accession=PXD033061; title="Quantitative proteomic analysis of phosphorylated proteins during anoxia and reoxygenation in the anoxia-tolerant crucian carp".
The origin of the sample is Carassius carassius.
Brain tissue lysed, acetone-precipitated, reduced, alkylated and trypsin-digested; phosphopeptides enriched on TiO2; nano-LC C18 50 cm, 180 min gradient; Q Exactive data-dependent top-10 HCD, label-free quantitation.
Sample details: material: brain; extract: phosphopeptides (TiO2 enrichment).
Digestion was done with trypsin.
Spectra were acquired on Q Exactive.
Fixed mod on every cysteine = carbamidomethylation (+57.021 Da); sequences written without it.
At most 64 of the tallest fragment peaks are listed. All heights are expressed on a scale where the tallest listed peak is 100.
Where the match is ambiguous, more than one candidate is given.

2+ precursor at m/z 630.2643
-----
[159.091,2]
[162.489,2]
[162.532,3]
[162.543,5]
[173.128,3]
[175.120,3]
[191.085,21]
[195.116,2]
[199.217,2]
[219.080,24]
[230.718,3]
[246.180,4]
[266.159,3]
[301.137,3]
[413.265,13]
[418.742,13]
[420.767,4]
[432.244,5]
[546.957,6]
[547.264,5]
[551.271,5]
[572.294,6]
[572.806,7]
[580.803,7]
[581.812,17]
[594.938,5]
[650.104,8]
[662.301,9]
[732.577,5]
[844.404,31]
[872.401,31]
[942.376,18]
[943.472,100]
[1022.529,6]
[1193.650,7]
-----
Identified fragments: 191.085: a2 | 219.080: b2 | 246.180: y2 | 432.244: y4 | 547.264: y5 | 662.301: y6 | 844.404: y8-98 | 942.376: y8 | 943.472: y9-98
Plausible peptides:
1) SMVS[Phospho]LDDGEVK (near certain)
From protein: Vesicle-associated membrane protein-associated protein B-like isoform X1 (LOC113050272, A0A6P6KAC4)
Residues: 156-166
Stretches of unproven order: S1-M2, S4-L5, G8-E9, V10-K11